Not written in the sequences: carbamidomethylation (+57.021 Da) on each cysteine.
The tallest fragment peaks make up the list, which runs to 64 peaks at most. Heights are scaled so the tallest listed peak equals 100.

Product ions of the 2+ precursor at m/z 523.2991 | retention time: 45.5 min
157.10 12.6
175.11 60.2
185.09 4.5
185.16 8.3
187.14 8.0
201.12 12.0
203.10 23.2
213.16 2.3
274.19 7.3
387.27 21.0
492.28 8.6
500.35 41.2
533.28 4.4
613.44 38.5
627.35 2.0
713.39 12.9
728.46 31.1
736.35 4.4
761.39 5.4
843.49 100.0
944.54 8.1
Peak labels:
  274.19 y2 +VR
  387.27 y3 +L
  500.35 y4 +L
  613.44 y5 +L
  728.46 y6 +D
  843.49 y7 +D
  944.54 y8 +T
  203.10 b2 +TT
  185.09 b2-H2O
  185.16 LV-CO internal
  213.16 LV internal
Rank 1: TTDDLLLVR (high)
PTMs: none; Elemental formula: C45H80N12O16; Calculated monoisotopic mass: 1044.5815 Da; Explained intensity: 69%; Backbone bonds with an ion: 7 of 8; Measured neutral mass: 1044.584 Da; Order not shown by the fragments: V8-R9

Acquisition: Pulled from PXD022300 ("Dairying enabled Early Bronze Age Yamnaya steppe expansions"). The sample: organism: Homo sapiens; material: dental calculus (ancient). The sample was digested using trypsin. MS instrument: Q Exactive HF.